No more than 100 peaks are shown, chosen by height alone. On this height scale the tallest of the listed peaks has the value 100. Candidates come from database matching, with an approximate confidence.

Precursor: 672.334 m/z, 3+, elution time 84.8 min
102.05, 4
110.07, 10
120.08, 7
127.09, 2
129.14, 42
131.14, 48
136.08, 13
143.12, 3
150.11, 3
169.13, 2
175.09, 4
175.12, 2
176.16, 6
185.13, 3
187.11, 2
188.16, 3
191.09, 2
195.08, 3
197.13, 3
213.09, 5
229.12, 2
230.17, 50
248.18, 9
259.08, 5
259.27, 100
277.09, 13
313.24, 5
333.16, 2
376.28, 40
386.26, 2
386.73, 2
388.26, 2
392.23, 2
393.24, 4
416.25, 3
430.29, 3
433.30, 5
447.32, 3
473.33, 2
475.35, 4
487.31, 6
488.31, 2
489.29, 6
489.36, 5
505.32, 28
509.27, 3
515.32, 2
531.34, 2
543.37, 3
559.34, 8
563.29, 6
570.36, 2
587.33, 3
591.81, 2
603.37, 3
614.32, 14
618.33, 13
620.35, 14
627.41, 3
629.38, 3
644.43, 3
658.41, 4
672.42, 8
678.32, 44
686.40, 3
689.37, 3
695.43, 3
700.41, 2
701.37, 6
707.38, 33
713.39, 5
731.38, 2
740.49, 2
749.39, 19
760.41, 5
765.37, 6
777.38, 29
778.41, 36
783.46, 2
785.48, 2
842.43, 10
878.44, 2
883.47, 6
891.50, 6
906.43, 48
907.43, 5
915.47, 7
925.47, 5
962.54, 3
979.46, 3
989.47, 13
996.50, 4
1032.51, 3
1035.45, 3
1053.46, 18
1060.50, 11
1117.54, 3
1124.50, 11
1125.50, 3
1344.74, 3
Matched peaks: 230.17 cleaved tag | 906.43 b5 | 131.14 reporter ion | 678.32 b3 | 129.14 reporter ion | 376.28 y1 | 778.41 y5 | 707.38 y4 | 777.38 b4 | 505.32 y2 | 749.39 a4 | 1053.46 b6 | 614.32 b3-CH4SO | 620.35 y3 | 277.09 internal EM(+15.99) | 989.47 b6-CH4SO | 1124.50 b7 | 1060.50 b7-CH4SO | 842.43 b5-CH4SO | 891.50 y6 | 487.31 y2-H2O | 563.29 b2 | 259.08 internal EM(+15.99)-H2O | 713.39 b4-CH4SO | 907.43 b5 iso1 | 760.41 y5-H2O | 102.05 immonium E | 416.25 b1 | 1125.50 b7 iso1 | 1035.45 b6-H2O | 689.37 y4-H2O | 185.13 internal AL | 962.54 y7 | 878.44 a5 | 229.12 internal VE | 388.26 a1
Sequence: (+229.16)-WM(+15.99)DVEM(+15.99)ALASDEK(+229.16), probability 99%
Modifications: a TMT 6/10/11-plex tag on the N-terminus, oxidation on M2, oxidation on M6 and a TMT 6/10/11-plex tag on K13
Chemical formula: C81[13C]8H141N17[15N]2O29S2
Calculated mass: 2013.9793 Da
Share of listed intensity explained: 63%
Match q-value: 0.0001
Protein match: Sporulation protein YpeB (ypeB, P38490)
Taxon: Bacillus subtilis
Precursor neutral mass: 2013.980 Da

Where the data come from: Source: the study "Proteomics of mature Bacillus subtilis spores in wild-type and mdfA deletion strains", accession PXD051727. The sample derives from Bacillus subtilis PY79. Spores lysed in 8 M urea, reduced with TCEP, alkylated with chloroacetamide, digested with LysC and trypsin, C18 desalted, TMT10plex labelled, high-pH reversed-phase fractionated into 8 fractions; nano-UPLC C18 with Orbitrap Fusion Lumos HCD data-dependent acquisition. Sample conditions: strain: PY79; material: mature spores; extract: high pH reversed-phase peptide fraction; fraction: 3. Proteins were digested with trypsin.